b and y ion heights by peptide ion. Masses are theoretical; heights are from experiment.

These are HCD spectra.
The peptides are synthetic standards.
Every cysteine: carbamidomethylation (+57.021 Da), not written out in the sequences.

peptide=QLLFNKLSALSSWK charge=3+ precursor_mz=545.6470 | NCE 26
147.113 9 y_1
242.150 19 b_2
310.674 7 y_5++
333.192 7 y_2
346.192 2 y_6++
355.234 4 b_3
389.708 4 y_7++
446.250 4 y_8++
502.302 1 b_4
507.256 57 y_4
510.298 14 y_9++
567.319 36 y_10++
620.340 40 y_5
640.854 74 y_11++
691.377 38 y_6
697.396 93 y_12++
744.440 3 b_6
753.938 12 y_13++
778.409 100 y_7
891.493 29 y_8
1019.588 5 y_9
1133.631 1 y_10

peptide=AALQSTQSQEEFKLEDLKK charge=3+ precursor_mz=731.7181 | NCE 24
143.081 9 b_2
147.113 3 y_1
256.166 19 b_3
275.208 1 y_2
384.224 12 b_4
388.292 5 y_3
437.274 1 y_7++
471.256 5 b_5
503.319 1 y_4
510.808 2 y_8++
572.304 2 b_6
575.329 1 y_9++
632.361 2 y_5
639.851 1 y_10++
700.362 2 b_7
703.880 1 y_11++
745.445 2 y_6
747.396 12 y_12++
811.425 11 y_13++
861.949 28 y_14++
903.431 1 b_16++
905.465 100 y_15++
959.973 1 b_17++
969.494 46 y_16++
1026.036 14 y_17++
1061.555 1 y_18++

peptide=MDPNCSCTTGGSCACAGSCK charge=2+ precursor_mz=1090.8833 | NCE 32
307.143 30 y_2
394.175 29 y_3
451.197 44 y_4
522.234 57 y_5
682.265 68 y_6
967.850 51 y_18++
1000.365 31 y_9
1057.386 42 y_10
1114.407 100 y_11
1215.455 58 y_12
1316.503 61 y_13
1476.533 41 y_14
1563.565 47 y_15
1934.692 17 y_18

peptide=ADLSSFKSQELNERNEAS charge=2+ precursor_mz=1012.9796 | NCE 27
106.050 1 y_1
187.071 2 b_2
300.155 8 b_3
387.187 8 b_4
420.173 2 y_4
474.219 4 b_5
576.274 16 y_5
621.288 10 b_6
702.839 15 y_12++
705.316 9 y_6
749.383 7 b_7
776.374 14 y_13++
803.397 9 b_14++
819.359 19 y_7
819.890 17 y_14++
836.415 11 b_8
860.418 11 b_15++
863.406 22 y_15++
919.948 100 y_16++
924.940 34 b_16++
932.443 19 y_8
960.458 46 b_17++
964.473 7 b_9
977.461 6 y_17++
1061.486 16 y_9
1093.516 8 b_10
1189.544 16 y_10
1206.600 6 b_11
1276.576 60 y_11
1320.643 2 b_12
1404.671 16 y_12
1449.686 3 b_13
1551.740 6 y_13
1638.772 5 y_14
1725.804 2 y_15

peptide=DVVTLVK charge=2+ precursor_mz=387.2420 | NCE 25
147.113 5 y_1
215.103 27 b_2
246.181 10 y_2
280.194 2 y_5++
314.171 1 b_3
329.729 1 y_6++
359.265 6 y_3
415.219 1 b_4
460.313 25 y_4
528.303 1 b_5
559.381 100 y_5
658.450 1 y_6